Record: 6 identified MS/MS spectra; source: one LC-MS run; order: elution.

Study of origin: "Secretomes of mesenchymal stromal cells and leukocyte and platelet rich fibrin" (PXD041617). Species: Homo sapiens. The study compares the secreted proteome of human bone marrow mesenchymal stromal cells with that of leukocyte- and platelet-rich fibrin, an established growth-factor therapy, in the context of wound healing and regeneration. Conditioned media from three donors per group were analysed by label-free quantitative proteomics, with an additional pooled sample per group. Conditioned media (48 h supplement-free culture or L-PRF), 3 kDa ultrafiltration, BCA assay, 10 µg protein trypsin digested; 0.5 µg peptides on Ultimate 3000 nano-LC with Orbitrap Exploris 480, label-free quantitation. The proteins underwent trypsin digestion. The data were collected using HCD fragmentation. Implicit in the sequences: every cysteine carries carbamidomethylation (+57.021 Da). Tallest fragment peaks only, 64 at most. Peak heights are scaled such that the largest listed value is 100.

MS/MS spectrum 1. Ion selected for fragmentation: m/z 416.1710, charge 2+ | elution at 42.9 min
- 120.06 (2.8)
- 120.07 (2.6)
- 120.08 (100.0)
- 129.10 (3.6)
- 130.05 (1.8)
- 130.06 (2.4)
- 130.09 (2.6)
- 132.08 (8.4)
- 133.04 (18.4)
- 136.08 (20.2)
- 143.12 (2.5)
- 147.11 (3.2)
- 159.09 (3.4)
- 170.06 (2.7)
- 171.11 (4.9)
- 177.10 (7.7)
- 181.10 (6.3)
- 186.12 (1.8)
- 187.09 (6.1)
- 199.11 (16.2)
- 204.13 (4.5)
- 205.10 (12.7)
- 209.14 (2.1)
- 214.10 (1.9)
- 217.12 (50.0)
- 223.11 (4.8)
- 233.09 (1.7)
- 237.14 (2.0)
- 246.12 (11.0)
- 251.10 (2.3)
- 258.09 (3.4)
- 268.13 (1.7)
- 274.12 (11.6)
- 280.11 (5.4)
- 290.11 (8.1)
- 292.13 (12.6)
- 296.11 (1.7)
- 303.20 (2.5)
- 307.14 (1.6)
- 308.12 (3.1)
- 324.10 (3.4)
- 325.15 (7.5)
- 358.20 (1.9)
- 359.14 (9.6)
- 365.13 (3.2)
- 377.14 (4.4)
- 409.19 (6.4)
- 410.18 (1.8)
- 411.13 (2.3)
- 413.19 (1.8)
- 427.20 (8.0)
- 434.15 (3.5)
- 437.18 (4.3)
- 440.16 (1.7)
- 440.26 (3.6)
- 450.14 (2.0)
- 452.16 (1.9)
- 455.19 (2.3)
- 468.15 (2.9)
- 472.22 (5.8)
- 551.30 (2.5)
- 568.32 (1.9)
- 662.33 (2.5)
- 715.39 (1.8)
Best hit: FGSYCPT
Confidence in the match: fairly confident
Backbone bonds with an ion: 5 of 6; Termini: one end was not made by the enzyme; Residues whose order the peaks leave open: F1-G2
Peak labels: y1 = 120.07 | F immonium = 120.08 | C(cam) immonium = 133.04 | Y immonium = 136.08 | a2 = 177.10 | b2-H2O = 187.09 | y2-H2O = 199.11 | b2 = 205.10 | y2 = 217.12 | internal SY-CO = 223.11 | internal SY-H2O = 233.09 | internal SY = 251.10 | internal CP = 258.09 | b3-H2O = 274.12 | b3 = 292.13 | internal YC-CO = 296.11 | internal YC = 324.10 | y3-H2O = 359.14 | y3 = 377.14 | internal SYC = 411.13 | a4 = 427.20 | b4-H2O = 437.18 | b4 = 455.19 | internal GSYC = 468.15

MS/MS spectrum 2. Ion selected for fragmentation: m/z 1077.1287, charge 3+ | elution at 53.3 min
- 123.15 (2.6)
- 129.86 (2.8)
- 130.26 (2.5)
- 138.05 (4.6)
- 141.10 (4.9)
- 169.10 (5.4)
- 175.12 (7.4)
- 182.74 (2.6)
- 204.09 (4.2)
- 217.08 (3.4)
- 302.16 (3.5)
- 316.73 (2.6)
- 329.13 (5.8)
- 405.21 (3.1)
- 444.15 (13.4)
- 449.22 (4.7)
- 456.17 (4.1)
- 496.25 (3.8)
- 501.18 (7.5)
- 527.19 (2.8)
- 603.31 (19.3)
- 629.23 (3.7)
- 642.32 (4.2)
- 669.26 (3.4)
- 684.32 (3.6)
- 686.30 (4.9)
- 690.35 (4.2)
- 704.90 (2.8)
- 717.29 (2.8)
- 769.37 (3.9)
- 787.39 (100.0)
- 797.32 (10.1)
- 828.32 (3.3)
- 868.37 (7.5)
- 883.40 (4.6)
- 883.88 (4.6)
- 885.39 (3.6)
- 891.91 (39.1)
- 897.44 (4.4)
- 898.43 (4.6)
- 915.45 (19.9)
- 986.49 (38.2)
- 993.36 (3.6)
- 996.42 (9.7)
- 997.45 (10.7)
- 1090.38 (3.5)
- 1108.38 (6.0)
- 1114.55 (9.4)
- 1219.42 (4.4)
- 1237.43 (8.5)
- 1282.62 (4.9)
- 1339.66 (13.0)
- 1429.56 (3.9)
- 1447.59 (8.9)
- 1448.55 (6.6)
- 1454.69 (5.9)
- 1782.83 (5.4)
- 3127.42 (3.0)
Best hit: EGSEASSSEEDEPLPACN(+0.98)GPAQAQPSPTTER
Confidence in the match: fairly confident
Backbone bonds with an ion: 15 of 30; Residues whose order the peaks leave open: E1-E10, P13-L14, P15-C17, P20-A21, P27-T28, T29-E30
Peak labels: internal PA-CO = 141.10 | internal PA = 169.10 | y1 = 175.12 | internal SE = 217.08 | y5++ = 302.16 | internal PAC = 329.13 | y3 = 405.21 | internal PACN(+0.98) = 444.15 | y8-H2O++ = 449.22 | b5-H2O = 456.17 | internal PAQAQ = 496.25 | internal PACN(+0.98)G = 501.18 | y5 = 603.31 | y6 = 690.35 | y7-H2O = 769.37 | y7 = 787.39 | y17-NH3++ = 883.40 | y17++ = 891.91 | y8-H2O = 897.44 | y8-NH3 = 898.43 | y8 = 915.45 | y9 = 986.49 | b10 = 993.36 | b11-H2O = 1090.38 | b11 = 1108.38 | y10 = 1114.55 | b12-H2O = 1219.42 | b12 = 1237.43 | y12 = 1282.62 | y13 = 1339.66 | b14-H2O = 1429.56 | b14 = 1447.59 | y14 = 1454.69 | y17 = 1782.83

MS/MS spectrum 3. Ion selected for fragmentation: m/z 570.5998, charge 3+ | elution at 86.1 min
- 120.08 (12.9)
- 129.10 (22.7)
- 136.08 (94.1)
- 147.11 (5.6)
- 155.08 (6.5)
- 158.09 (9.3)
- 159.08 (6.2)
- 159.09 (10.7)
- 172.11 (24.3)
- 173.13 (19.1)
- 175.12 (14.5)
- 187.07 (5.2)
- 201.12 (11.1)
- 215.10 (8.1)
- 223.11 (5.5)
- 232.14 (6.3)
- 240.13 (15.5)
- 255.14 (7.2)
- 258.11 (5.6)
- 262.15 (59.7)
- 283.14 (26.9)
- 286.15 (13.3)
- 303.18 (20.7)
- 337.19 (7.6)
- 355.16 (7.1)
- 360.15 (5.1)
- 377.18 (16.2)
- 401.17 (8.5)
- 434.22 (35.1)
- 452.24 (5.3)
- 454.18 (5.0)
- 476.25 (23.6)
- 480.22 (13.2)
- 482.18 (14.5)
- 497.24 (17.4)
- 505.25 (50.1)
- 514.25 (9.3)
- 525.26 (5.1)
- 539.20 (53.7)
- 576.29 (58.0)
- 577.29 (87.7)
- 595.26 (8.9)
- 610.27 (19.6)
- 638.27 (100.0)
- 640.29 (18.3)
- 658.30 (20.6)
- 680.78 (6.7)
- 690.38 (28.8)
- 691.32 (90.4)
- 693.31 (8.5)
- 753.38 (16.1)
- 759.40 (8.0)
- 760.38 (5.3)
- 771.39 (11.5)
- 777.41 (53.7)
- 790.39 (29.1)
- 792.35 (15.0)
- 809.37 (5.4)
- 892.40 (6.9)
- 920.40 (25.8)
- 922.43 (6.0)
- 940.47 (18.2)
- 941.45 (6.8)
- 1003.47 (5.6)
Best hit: (+43.01)-DWHGVPGQVDAAMAGR
Confidence in the match: fairly confident
Backbone bonds with an ion: 12 of 15; Residues whose order the peaks leave open: D1-H3, P6-G7
Peak labels: internal PG = 155.08 | y1-NH3 = 158.09 | internal DA-CO = 159.08 | W immonium = 159.09 | y1 = 175.12 | internal DA = 187.07 | internal VD = 215.10 | y2 = 232.14 | internal DAA = 258.11 | internal PGQ = 283.14 | y3 = 303.18 | y4 = 434.22 | a3 = 454.18 | b3 = 482.18 | internal PGQVD = 497.24 | y5 = 505.25 | b4 = 539.20 | y6 = 576.29 | y12-H2O++ = 577.29 | a5 = 610.27 | b5 = 638.27 | y7 = 691.32 | y8 = 790.39 | b7 = 792.35 | a8 = 892.40 | b8 = 920.40

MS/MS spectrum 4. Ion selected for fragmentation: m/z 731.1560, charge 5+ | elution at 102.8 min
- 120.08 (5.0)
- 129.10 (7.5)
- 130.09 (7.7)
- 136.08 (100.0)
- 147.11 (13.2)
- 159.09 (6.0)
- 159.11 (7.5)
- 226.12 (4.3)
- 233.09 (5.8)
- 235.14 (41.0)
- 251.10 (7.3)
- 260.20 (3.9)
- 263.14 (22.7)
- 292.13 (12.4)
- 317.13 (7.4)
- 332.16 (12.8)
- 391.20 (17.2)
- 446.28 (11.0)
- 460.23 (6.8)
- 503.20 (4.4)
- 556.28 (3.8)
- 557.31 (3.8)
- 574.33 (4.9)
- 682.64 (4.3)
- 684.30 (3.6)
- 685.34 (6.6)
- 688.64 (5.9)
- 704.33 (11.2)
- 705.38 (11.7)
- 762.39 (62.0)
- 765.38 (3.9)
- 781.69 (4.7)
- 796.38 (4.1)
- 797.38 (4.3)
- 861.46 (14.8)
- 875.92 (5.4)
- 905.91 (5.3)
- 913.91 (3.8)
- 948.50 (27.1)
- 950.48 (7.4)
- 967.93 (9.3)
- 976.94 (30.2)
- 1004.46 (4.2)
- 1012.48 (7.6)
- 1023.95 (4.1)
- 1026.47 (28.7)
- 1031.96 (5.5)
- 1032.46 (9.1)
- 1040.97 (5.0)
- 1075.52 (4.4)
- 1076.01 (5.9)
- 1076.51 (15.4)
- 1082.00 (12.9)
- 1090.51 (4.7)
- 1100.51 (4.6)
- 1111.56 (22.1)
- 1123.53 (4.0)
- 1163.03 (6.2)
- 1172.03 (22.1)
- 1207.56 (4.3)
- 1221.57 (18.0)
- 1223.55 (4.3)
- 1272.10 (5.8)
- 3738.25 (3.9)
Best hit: VYQPQPHPQPPPYGHCVTDSGVVYSVGMQWLK
Confidence in the match: fairly confident
Backbone bonds with an ion: 15 of 31; Termini: one end was not made by the enzyme; Residues whose order the peaks leave open: V1-Y2, P4-Q9, P10-Y13, G14-G21
Peak labels: y1-H2O = 129.10 | y1-NH3 = 130.09 | Y immonium = 136.08 | y1 = 147.11 | W immonium = 159.09 | internal QP = 226.12 | internal YS-H2O = 233.09 | a2 = 235.14 | internal YS = 251.10 | y2 = 260.20 | b2 = 263.14 | internal YQ = 292.13 | internal GMQ = 317.13 | b3 = 391.20 | y3 = 446.28 | internal PQPH = 460.23 | internal GMQW = 503.20 | y9++ = 556.28 | y4-NH3 = 557.31 | y4 = 574.33 | internal PQPHPQ = 685.34 | y5 = 705.38 | y6 = 762.39 | b13++ = 765.38 | b21+++ = 781.69 | y7 = 861.46 | y8 = 948.50 | b9 = 1075.52 | y9 = 1111.56 | b21-H2O++ = 1163.03 | b21++ = 1172.03 | b22++ = 1221.57

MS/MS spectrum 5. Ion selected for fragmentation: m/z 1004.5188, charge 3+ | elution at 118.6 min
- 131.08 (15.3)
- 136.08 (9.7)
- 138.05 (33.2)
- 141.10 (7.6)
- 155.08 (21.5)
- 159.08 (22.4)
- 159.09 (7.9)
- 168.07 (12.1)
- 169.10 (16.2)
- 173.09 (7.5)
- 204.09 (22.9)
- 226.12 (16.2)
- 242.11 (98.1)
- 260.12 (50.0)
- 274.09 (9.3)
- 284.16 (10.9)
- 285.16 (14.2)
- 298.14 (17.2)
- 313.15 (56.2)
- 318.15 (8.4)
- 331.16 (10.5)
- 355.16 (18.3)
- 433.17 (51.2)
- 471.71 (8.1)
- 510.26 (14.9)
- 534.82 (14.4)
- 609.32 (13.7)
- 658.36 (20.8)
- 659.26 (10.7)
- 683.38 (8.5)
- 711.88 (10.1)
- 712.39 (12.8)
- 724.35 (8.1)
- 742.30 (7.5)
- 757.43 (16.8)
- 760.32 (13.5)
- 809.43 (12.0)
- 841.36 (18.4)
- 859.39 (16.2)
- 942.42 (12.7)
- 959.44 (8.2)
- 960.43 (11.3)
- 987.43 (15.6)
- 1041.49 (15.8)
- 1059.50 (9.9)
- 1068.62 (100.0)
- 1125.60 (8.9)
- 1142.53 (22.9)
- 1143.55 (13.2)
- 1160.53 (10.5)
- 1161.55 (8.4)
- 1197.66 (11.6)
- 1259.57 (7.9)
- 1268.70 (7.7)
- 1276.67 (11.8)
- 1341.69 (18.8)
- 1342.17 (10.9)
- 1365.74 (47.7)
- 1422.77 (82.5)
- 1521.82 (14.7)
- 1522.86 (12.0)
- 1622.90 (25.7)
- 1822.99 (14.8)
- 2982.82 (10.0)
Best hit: SATAPGYDPETVTVTVGPAEPTLVNFHLK
Confidence in the match: fairly confident
Backbone bonds with an ion: 13 of 28; Termini: one end was not made by the enzyme; Residues whose order the peaks leave open: S1-A2, P5-V12, T13-V14, P21-L23, N25-K29
Peak labels: a2 = 131.08 | Y immonium = 136.08 | internal AP-CO = 141.10 | internal PG = 155.08 | b2 = 159.08 | internal AP = 169.10 | internal AT = 173.09 | internal APG = 226.12 | b3-H2O = 242.11 | b3 = 260.12 | internal PAE = 298.14 | b4-H2O = 313.15 | b4 = 331.16 | internal GPAE = 355.16 | internal PGYD = 433.17 | y9++ = 534.82 | internal PAEPTL = 609.32 | y5 = 658.36 | internal PGYDPE = 659.26 | y12++ = 683.38 | y13++ = 711.88 | y6 = 757.43 | y9 = 1068.62 | y10 = 1197.66 | y11 = 1268.70 | y12 = 1365.74 | y13 = 1422.77 | y14 = 1521.82 | y15 = 1622.90 | y17 = 1822.99

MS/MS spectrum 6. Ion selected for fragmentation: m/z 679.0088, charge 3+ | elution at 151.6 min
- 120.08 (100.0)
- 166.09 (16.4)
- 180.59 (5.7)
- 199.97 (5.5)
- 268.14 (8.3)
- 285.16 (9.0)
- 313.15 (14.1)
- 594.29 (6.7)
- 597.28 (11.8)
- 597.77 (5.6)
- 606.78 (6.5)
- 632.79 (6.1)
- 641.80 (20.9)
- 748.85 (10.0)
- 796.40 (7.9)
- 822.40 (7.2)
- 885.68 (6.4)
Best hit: QRPPDLDTSSNAVDLLFF
Confidence in the match: fairly confident
Backbone bonds with an ion: 7 of 17; Termini: one end was not made by the enzyme; Residues whose order the peaks leave open: Q1-R2, P3-D5, L6-D7, T8-A12, V13-D14
Peak labels: F immonium = 120.08 | y1 = 166.09 | b2-NH3 = 268.14 | b2 = 285.16 | y2 = 313.15 | b5 = 594.29 | b11-H2O++ = 597.28 | b11-NH3++ = 597.77 | b12-H2O++ = 632.79 | b12++ = 641.80 | b14++ = 748.85 | b15-H2O++ = 796.40 | b7 = 822.40